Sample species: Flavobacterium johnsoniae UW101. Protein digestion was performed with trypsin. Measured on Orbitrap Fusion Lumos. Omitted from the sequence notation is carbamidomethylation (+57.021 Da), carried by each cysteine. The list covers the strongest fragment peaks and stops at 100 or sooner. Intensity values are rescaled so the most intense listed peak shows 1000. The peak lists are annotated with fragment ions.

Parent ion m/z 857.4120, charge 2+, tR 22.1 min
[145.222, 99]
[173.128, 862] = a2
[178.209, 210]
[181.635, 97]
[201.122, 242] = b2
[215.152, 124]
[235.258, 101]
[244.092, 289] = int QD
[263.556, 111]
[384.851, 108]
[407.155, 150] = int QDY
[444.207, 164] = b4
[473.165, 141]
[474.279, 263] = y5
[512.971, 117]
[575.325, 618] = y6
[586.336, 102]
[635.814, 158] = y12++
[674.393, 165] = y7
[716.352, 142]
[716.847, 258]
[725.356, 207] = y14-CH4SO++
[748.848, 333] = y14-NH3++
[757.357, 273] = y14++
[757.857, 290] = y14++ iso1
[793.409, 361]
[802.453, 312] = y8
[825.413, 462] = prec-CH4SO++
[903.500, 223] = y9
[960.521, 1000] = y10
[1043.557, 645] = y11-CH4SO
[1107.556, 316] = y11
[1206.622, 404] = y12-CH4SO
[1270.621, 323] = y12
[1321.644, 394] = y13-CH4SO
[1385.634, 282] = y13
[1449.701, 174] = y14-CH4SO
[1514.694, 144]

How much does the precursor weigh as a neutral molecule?
Multiplying (m/z − 1.00728) by 2 gives a neutral mass of 1712.809 Da.

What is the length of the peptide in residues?
A total of 16 residues.

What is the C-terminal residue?
The residue is lysine (K).

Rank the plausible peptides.
TVQDYM(ox)GTQVTGGGRK
Confidence: 99%